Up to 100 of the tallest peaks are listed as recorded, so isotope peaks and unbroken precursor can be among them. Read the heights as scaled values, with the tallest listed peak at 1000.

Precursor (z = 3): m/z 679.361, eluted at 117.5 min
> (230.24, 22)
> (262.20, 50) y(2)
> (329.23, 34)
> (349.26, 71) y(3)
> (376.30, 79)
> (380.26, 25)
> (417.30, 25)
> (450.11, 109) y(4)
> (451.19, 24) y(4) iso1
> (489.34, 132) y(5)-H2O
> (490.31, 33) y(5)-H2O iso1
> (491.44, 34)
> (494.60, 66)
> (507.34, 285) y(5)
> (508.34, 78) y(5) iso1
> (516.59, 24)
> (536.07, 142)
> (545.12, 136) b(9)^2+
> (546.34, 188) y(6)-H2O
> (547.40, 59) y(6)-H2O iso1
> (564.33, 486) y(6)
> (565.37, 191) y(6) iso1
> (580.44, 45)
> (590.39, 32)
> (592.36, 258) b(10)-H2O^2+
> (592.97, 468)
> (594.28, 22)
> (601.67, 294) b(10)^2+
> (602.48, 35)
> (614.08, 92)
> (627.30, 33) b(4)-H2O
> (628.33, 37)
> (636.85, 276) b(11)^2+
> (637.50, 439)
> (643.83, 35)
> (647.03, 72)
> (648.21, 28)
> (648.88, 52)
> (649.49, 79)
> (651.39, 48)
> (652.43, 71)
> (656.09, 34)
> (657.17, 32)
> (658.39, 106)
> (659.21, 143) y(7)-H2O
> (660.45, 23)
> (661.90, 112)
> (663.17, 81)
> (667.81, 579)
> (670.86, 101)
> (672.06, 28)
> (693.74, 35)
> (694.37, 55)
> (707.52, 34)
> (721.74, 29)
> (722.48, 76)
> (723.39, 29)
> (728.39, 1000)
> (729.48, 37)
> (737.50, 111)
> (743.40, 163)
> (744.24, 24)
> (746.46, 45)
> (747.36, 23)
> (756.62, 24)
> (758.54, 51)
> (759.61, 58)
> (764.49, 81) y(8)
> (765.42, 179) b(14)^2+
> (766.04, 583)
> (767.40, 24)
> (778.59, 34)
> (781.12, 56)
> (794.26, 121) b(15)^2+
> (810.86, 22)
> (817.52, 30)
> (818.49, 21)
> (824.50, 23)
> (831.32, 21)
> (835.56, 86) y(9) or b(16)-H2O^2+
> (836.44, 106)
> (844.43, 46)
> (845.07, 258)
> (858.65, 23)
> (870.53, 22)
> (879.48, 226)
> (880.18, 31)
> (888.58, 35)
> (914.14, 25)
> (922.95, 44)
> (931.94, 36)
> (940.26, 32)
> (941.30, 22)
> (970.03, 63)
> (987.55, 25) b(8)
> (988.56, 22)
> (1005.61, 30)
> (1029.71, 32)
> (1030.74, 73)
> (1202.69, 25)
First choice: [TMT6plex]-NM[Oxidation]PGLSAATLASLGGTSSR (0.99)
Mods: a TMT 6/10/11-plex tag on the N-terminus and oxidation on M2; Calculated mass: 2035.0571 Da; Share of listed intensity explained: 33%; Bond coverage: 9 of 18; From protein: Leucine-rich repeat flightless-interacting protein 1 (LRRFIP1, Q32MZ4); Location: 99-117; Protein's organism: Homo sapiens; Neutral mass: 2035.061 Da

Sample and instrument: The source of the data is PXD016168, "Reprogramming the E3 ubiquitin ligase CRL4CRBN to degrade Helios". The specimen is from Homo sapiens. Recorded for this sample: run type: fraction series; strain: Jurkat; material: cells; health: T-cell acute lymphoblastic leukemia cell line; time: 4 hours; tmt channels: vehicle (DMSO) x3, ALV1 1 µM, ALV2 1 µM; fraction: 19. Proteins were digested with trypsin. Mass spectrometer: Orbitrap Fusion Lumos. Fragmentation method: CID. The fragment scans are low resolution (about ±0.5 m/z).